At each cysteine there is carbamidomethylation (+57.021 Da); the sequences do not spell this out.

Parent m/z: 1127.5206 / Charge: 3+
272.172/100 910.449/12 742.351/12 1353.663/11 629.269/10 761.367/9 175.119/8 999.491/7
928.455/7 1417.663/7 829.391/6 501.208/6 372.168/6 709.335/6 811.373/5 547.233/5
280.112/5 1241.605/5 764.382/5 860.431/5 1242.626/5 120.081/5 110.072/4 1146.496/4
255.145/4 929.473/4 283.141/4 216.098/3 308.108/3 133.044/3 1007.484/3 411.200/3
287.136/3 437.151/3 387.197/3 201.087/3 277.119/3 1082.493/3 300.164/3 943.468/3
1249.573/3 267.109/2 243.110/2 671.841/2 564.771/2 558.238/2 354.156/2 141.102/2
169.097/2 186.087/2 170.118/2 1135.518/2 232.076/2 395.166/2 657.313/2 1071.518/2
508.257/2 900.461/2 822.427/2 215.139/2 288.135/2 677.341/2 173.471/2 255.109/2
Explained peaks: 110.072 = H immonium | 120.081 = F immonium | 133.044 = C(cam) immonium | 141.102 = int PA-CO | 169.097 = int PA | 175.119 = y1 | 186.087 = int NA | 201.087 = int AE | 215.139 = int IT | 216.098 = int TN | 232.076 = int AC | 243.110 = int NQ | 255.145 = y2-NH3 | 267.109 = int HE | 272.172 = y2 | 277.119 = int FE | 280.112 = int CF-CO | 283.141 = int PAN | 287.136 = int TNA | 308.108 = int CF | 354.156 = b3-H2O | 372.168 = b3 | 387.197 = y3 | 395.166 = int HEQ | 411.200 = int PANQ | 437.151 = int CFE | 501.208 = b4 | 547.233 = y4 | 558.238 = int PANQM[+15.9949] | 564.771 = b10(2+) | 629.269 = b5 | 671.841 = b12(2+) | 709.335 = y11(2+) | 742.351 = b6 | 761.367 = y5 | 764.382 = b14(2+) | 811.373 = b7-H2O | 829.391 = b7 | 860.431 = y6 | 900.461 = a8 | 910.449 = b8-H2O | 928.455 = b8 | 943.468 = y7-CH4SO | 999.491 = b9 | 1007.484 = y7 | 1135.518 = y8 | 1241.605 = b11 | 1249.573 = y9 | 1353.663 = y11-CH4SO | 1417.663 = y11
Best candidate: AYHEQLSVAEITNACFEPANQM[+15.9949]VK[+86.0368]CDPR (highly likely, 90%)
Modifications: oxidation on M22 and hydroxyisobutyrylation on K24
Mass error: +3.8 ppm
Explained intensity: 90%
Backbone bonds with an ion: 21 of 27
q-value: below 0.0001
Observed mass: 3379.540 Da
Order not fixed by the main ion series: A1-H3, N13-A14, C15-E17, P18-A19

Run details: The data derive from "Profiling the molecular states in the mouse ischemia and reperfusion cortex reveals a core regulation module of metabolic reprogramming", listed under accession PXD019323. Species of origin: Mus musculus. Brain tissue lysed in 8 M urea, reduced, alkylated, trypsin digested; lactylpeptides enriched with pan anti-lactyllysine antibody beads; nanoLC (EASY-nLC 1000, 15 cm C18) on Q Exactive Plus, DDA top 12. Digest: trypsin. Spectra from Q Exactive Plus, fragmentation method HCD.